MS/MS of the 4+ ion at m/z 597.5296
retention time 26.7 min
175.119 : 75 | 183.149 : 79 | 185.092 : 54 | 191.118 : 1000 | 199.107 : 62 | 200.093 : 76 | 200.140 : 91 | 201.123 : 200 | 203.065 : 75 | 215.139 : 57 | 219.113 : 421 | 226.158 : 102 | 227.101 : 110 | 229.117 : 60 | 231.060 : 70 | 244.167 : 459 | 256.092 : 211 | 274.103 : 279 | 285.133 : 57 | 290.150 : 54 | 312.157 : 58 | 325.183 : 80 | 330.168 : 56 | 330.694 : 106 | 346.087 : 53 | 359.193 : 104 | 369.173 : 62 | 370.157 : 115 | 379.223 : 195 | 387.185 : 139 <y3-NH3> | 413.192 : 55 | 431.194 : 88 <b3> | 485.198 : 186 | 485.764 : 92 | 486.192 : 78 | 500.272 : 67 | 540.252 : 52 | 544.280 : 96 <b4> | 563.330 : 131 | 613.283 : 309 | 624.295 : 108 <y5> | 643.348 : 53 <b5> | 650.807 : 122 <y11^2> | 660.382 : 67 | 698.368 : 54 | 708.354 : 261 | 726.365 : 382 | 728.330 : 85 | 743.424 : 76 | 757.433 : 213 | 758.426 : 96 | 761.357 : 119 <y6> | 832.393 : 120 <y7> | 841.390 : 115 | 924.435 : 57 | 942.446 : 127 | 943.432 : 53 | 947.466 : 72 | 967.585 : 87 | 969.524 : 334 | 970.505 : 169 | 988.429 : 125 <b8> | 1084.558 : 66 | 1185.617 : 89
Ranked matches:
  [Acetyl]-KMEIVDDDVPSFHAHGYQEK [30%]
Neutral mass: 2386.089 Da

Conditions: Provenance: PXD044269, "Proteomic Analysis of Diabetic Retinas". Biological source: Mus musculus. Sample details: strain: C57BL/6J; material: retina; extract: global proteome (no glycan enrichment). Proteins were cut into peptides with trypsin. Instrument: LTQ Orbitrap Velos; fragmentation: HCD.